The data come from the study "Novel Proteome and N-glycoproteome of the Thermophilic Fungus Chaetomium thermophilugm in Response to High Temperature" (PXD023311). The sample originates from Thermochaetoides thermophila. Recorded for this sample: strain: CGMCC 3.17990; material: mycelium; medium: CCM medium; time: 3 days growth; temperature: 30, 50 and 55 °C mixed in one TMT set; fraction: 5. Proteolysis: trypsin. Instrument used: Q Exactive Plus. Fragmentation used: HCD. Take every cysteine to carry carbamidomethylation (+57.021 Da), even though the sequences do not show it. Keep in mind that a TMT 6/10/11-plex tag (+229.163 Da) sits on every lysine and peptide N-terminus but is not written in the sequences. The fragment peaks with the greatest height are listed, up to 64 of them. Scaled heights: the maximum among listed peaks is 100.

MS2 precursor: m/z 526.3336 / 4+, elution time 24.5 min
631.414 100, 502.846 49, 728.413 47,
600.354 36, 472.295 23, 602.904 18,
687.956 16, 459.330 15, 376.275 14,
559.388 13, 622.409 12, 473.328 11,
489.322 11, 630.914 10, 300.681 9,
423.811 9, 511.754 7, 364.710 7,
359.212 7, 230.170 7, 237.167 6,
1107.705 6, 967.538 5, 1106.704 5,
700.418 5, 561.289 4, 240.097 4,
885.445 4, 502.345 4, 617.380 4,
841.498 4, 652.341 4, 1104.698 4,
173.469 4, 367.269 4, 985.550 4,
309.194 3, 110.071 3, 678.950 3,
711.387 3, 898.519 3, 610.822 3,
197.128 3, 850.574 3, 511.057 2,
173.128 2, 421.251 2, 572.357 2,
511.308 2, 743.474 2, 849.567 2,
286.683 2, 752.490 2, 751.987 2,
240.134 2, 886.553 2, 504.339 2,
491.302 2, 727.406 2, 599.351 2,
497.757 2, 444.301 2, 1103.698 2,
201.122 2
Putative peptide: ELQQIGSLSALKK
Confidence in the match: 99%
Molecular formula: C86[13C]12H171N20[15N]3O26
Share of listed intensity explained: 74%
Neutral mass: 2101.305 Da
Order not shown by the fragments: none
Ion assignments:
| m/z | ion |
|---|---|
| 631.414 | y8++ |
| 502.846 | y5++ |
| 728.413 | b4 |
| 600.354 | b3 |
| 472.295 | b2 |
| 602.904 | y7++ |
| 687.956 | y9++ |
| 459.330 | y4++ |
| 376.275 | y1 |
| 559.388 | y6++ |
| 622.409 | y8-H2O++ |
| 423.811 | y3++ |
| 359.212 | b1 |
| 230.170 | intact tag |
| 967.538 | b7-H2O |
| 700.418 | a4 |
| 841.498 | b5 |
| 367.269 | y2++ |
| 985.550 | b7 |
| 678.950 | y9-H2O++ |
| 711.387 | b4-NH3 |
| 898.519 | b6 |
| 173.128 | internal SL-CO |
| 572.357 | a3 |
| 743.474 | y10-NH3++ |
| 752.490 | y10++ iso1 |
| 751.987 | y10++ |
| 444.301 | a2 |
| 201.122 | internal SL |